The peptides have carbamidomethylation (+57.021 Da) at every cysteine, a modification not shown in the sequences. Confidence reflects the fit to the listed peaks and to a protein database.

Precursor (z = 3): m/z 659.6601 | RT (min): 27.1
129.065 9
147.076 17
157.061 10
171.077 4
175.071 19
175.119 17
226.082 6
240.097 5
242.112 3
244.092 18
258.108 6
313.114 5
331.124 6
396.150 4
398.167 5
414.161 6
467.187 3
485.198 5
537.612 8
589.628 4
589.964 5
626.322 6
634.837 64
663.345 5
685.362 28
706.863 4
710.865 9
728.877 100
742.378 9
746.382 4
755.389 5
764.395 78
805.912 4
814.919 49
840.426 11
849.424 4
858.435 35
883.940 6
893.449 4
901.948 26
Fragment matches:
y1 175.119
y7 742.378
y12^2 634.837
y13^2 685.362
y14^2 728.877
y15^2 764.395
y16^2 814.919
y17^2 858.435
y18^2 901.948
b2 175.071
y12-17^2 626.322
y15-18^2 755.389
y16-18^2 805.912
y17-18^2 849.424
b2-18 157.061
b3-18 244.092
b4-18 331.124
a2 147.076
Assignment: SSSSTASTPTATRPSTPNAR
Reliability: 90%
Runners-up: n/a
Modifications: none
Error: +1.3 ppm
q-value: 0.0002
Residues the ladder does not order: P9-R13, P14-A19

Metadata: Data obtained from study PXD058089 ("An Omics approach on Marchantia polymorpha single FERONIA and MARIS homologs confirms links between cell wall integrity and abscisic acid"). Sample organism: Marchantia polymorpha. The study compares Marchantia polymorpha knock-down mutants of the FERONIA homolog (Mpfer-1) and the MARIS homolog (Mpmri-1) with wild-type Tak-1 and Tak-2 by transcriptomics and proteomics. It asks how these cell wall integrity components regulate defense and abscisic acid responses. Sample details: run type: fraction series; material: thallus with rhizoids; pooled conditions: Tak-1, Tak-2, Mpfer-1, Mpmri-1; extract: strong cation exchange fractionation; fraction: SCX fraction 7. enzyme=trypsin. Instrument = Q Exactive Plus; fragmentation = HCD.